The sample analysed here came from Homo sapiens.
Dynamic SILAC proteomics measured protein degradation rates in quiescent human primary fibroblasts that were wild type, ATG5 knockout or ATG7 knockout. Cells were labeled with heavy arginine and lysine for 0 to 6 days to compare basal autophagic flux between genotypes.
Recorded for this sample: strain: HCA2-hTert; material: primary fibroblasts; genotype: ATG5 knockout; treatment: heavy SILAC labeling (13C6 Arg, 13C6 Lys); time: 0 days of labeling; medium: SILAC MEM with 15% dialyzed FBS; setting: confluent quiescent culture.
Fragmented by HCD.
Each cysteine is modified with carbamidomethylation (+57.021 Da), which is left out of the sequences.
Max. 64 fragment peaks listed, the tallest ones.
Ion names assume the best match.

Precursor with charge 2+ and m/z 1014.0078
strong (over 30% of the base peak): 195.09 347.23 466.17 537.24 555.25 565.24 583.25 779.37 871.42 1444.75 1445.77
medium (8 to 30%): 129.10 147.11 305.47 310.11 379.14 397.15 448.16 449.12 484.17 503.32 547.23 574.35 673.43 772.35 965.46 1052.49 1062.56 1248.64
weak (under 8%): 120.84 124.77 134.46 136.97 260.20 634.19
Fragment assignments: 129.10 is y1-H2O, 147.11 is y1, 195.09 is b2, 260.20 is y2, 310.11 is b3, 347.23 is y3, 379.14 is b4-H2O, 397.15 is b4, 466.17 is b5-H2O, 484.17 is b5, 503.32 is y5, 555.25 is b11^2, 565.24 is b6-H2O, 574.35 is y6, 583.25 is b6, 673.43 is y7, 779.37 is b8, 1062.56 is y11, 1248.64 is y12, 1444.75 is y14
Proposed sequence: HGDSSVPVWSGMNVAGVSLK 99%
Modifications: none; Molecular formula: C88H139N25O28S; Error: +3.4 ppm; Backbone bonds with an ion: 14 of 19; Protein match: L-lactate dehydrogenase A chain (LDHA, P00338); Residues whose order the peaks leave open: H1-G2, P7-V8, S10-G11, M12-N13, G16-V17